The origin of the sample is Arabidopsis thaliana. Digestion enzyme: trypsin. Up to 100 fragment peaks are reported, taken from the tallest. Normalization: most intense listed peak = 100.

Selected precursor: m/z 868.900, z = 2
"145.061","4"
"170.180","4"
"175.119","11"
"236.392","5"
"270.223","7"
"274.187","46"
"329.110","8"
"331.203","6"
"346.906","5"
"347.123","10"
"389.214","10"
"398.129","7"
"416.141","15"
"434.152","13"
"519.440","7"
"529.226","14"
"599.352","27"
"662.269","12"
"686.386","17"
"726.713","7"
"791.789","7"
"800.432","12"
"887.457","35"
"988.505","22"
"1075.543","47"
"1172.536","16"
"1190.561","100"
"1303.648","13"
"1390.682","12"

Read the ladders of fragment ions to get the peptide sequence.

The precursor at m/z 868.900 with charge 2+ has a neutral mass of 1735.785 Da.

y series, C-terminal residue first, counted from water plus a proton (19.018):
y1 175.119: +156.101 = R
y2 274.187: +99.068 = V
y3 389.214: +115.027 = D
y5 599.352: +210.138 = possibly L/I + P (order not shown)
y6 686.386: +87.034 = S
y7 800.432: +114.046 = N
y8 887.457: +87.025 = S
y9 988.505: +101.048 = T
y10 1075.543: +87.038 = S
y11 1190.561: +115.018 = D
y12 1303.648: +113.087 = L/I
y13 1390.682: +87.034 = S
End of the y ladder to MH+: 346.11 = residues not identified by this step

Stepping through the b ions from the N-terminus, beginning from a proton (1.007):
b2 145.061: +144.054 = possibly G + S (order not shown)
b4 347.123: +202.062 = possibly A + M, or C + V, or D + S (order not shown)
b5 434.152: +87.029 = S
b7 662.269: +228.117 = possibly D + L/I, or E + V (order not shown)

Reading, N- to C-terminus: {144.054}{202.062}SLDSTSNS{210.138}DVR (unresolved stretches are given as masses). I and L are not distinguished.

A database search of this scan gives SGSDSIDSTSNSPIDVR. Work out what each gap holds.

The gap of 144.054 is SG, calculated 144.053.
The gap of 202.062 is SD, calculated 202.059.
The gap of 210.138 is PI, calculated 210.137.
Calculated mass 1735.786 Da; observed 1735.785 Da.

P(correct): 0.99
Peak labels: y1 at 175.12 | y2 at 274.19 | y3 at 389.21 | y5 at 599.35 | y6 at 686.39 | y7 at 800.43 | y8 at 887.46 | y9 at 988.51 | y10 at 1075.54 | y11 at 1190.56 | y12 at 1303.65 | y13 at 1390.68 | b2 at 145.06 | b4 at 347.12 | b5 at 434.15 | b7 at 662.27 | y11-18 at 1172.54 | b4-18 at 329.11 | b5-18 at 416.14 | b6-18 at 529.23